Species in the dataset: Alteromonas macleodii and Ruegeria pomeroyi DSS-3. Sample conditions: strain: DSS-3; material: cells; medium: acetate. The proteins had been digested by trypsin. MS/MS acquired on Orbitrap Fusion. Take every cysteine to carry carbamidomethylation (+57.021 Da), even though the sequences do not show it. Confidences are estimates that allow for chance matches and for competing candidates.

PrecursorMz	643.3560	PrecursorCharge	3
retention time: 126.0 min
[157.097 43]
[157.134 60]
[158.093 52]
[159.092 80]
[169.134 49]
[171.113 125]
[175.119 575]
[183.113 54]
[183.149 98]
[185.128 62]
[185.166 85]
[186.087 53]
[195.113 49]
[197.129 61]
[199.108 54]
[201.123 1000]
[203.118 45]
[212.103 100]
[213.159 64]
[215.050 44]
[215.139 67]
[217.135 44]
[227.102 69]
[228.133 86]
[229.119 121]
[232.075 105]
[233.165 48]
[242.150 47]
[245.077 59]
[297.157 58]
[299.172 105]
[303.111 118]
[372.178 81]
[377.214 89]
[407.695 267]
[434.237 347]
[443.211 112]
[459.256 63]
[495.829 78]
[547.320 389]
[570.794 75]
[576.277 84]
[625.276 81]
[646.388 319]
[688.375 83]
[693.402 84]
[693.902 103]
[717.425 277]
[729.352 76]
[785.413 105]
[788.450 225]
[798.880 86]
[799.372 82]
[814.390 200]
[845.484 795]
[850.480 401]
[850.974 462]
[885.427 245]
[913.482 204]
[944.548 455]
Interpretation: ACALGQAAAAVVGAAVIGTTR, probability 90%
Modified residues: only the fixed ones | Precursor mass error: +7.9 ppm | Backbone bonds with an ion: 12 of 20 | Source protein: NIF system FeS cluster assembly NifU N-terminal domain-containing protein (SPO1683, Q5LST3) | Residues: 66-86 | Organism: Ruegeria pomeroyi | Order taken from the database: A1-C2, L4-A9, G13-A14
Marked peaks: 157.097 -> int. VG, 157.134 -> int. AL-28, 158.093 -> y1-17, 171.113 -> int. LG, 175.119 -> y1, 185.128 -> int. AL, 185.166 -> int. VI-28, 186.087 -> int. GQ, 213.159 -> int. VI, 228.133 -> int. VGA, 232.075 -> b2, 242.150 -> int. ALG, 299.172 -> int. LGQ, 303.111 -> b3, 377.214 -> y3, 434.237 -> y4, 547.320 -> y5, 646.388 -> y6, 717.425 -> y7, 814.390 -> b9, 845.484 -> y9, 885.427 -> b10, 944.548 -> y10